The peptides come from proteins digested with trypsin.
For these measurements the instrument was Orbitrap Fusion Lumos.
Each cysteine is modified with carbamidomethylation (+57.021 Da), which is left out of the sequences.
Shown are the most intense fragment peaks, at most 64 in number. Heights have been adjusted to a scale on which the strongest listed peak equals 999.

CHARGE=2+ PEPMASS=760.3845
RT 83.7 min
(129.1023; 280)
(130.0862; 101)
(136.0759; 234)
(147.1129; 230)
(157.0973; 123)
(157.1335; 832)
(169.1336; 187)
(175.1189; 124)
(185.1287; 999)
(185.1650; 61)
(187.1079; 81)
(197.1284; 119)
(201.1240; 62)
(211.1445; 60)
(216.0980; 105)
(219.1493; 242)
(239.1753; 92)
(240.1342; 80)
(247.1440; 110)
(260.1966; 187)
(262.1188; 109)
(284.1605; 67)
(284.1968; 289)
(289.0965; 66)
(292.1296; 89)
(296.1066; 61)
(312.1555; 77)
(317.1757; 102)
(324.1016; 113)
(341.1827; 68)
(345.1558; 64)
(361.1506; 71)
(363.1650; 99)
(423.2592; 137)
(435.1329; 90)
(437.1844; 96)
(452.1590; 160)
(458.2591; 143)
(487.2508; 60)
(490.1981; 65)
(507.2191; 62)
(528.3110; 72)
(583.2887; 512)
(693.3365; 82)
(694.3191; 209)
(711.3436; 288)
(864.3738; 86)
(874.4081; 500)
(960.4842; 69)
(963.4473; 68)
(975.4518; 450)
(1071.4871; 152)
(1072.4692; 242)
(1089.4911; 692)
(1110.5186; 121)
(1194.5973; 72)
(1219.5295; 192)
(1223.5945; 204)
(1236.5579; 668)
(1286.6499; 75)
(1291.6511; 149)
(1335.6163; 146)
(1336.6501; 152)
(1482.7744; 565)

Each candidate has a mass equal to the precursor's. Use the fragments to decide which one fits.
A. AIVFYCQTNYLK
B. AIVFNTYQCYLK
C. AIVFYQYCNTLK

Option B, AIVFNTYQCYLK. Ion matches (b and y): 8 for A, 12 for B and 7 for C.

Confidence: 0.99
Fragment annotation: y1-H2O+ 129.1023, y1-NH3+ 130.0862, imm Y 136.0759, y1+ 147.1129, a2+ 157.1335, b2+ 185.1287, NT internal 216.0980, VF-CO internal 219.1493, VF internal 247.1440, y2+ 260.1966, FN internal 262.1188, b3+ 284.1968, QC internal 289.0965, YQ internal 292.1296, CY-CO internal 296.1066, CY internal 324.1016, FNT-H2O internal 345.1558, FNT internal 363.1650, y3+ 423.2592, CYL internal 437.1844, YQC internal 452.1590, NTYQ internal 507.2191, y4+ 583.2887, y5-NH3+ 694.3191, y5+ 711.3436, y6+ 874.4081, y7+ 975.4518, y8-H2O+ 1071.4871, y8-NH3+ 1072.4692, y8+ 1089.4911, y9-NH3+ 1219.5295, y9+ 1236.5579, y10+ 1335.6163